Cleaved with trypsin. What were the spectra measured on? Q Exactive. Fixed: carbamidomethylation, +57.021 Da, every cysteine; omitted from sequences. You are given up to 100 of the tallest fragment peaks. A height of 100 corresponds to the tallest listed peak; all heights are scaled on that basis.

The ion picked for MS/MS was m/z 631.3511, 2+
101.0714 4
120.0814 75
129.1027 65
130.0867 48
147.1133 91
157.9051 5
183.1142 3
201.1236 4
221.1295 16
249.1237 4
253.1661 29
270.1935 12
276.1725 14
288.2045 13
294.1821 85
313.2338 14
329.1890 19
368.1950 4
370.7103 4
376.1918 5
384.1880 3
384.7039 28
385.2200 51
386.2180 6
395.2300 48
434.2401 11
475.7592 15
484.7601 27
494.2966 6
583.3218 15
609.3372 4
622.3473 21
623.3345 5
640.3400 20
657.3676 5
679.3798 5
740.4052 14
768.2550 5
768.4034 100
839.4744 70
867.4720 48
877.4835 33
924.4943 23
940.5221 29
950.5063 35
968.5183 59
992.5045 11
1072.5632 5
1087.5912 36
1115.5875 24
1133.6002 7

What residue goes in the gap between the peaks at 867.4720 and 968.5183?
Measured gap 101.0463 versus residue mass 101.0477: a match to threonine (T).

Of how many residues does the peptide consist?
Peptide length = 11 residues.

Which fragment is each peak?
147.1133 (y(1)); 294.1821 (y(2)); 395.2300 (y(3)); 494.2966 (y(4)); 679.3798 (y(6)); 877.4835 (y(8)); 992.5045 (y(9)); 270.1935 (b(2)); 385.2200 (b(3)); 583.3218 (b(5)); 640.3400 (b(6)); 768.4034 (b(7)); 384.7039 (b(7)^2); 867.4720 (b(8)); 434.2401 (b(8)^2); 968.5183 (b(9)); 484.7601 (b(9)^2); 1115.5875 (b(10)); 129.1027 (y(1)-H2O); 130.0867 (y(1)-NH3); 276.1725 (y(2)-H2O); 253.1661 (b(2)-NH3); 368.1950 (b(3)-NH3); 376.1918 (b(7)-NH3^2); 950.5063 (b(9)-H2O); 475.7592 (b(9)-H2O^2); 740.4052 (a(7)); 839.4744 (a(8)); 940.5221 (a(9)); 1087.5912 (a(10)); 183.1142 (int. VT-H2O); 201.1236 (int. VT); 221.1295 (int. TF-CO); 249.1237 (int. TF); 384.1880 (int. PTGQ); 101.0714 (Q immonium); 120.0814 (F immonium)

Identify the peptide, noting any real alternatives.
LRDPTGQVTFK (99%)

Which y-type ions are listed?
y1, y2, y3, y4, y6, y8 and y9.

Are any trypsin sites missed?
The sequence shows 1: after R2.

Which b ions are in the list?
b2, b3, b5, b6, b7, b8, b9 and b10.

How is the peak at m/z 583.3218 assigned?
That peak, m/z 583.3218, is b(5): the first 5 residues (LRDPT), charge 1+.